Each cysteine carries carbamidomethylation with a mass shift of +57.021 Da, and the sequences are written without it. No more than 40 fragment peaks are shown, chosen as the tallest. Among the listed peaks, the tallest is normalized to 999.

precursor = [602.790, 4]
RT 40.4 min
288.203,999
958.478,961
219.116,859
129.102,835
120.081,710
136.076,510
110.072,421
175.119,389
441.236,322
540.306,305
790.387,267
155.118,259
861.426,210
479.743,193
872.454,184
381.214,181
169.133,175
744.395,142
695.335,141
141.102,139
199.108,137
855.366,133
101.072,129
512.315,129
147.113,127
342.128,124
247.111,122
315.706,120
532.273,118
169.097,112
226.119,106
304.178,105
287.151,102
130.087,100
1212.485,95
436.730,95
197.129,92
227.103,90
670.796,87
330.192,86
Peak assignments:
  101.072 imm Q
  110.072 imm H
  120.081 imm F
  136.076 imm Y
  169.133 int PV-CO
  175.119 y(1)
  197.129 int PV
  226.119 int QP
  287.151 b(2)-NH3
  288.203 y(2)
  304.178 b(2)
  436.730 b(7)(2+)
  441.236 b(3)
  532.273 y(4)
  540.306 b(4)
  670.796 y(10)(2+)
  695.335 y(5)
  744.395 b(6)
  855.366 y(6)
  872.454 b(7)
  1212.485 y(9)
Sequence: FRHVFGQPVKNDQCYEDIR
Match confidence: 0.90
Modified residues: only the fixed ones
Protein's organism: Homo sapiens
Measured neutral mass: 2407.131 Da

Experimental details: Sample organism: Homo sapiens. The sample: material: primary fibroblasts; treatment: untreated control; extract: nuclear protein fraction; method: LC-MS/MS Q Exactive, data-dependent, label-free. The protein sample was treated with trypsin for digestion. The spectra were recorded with HCD fragmentation.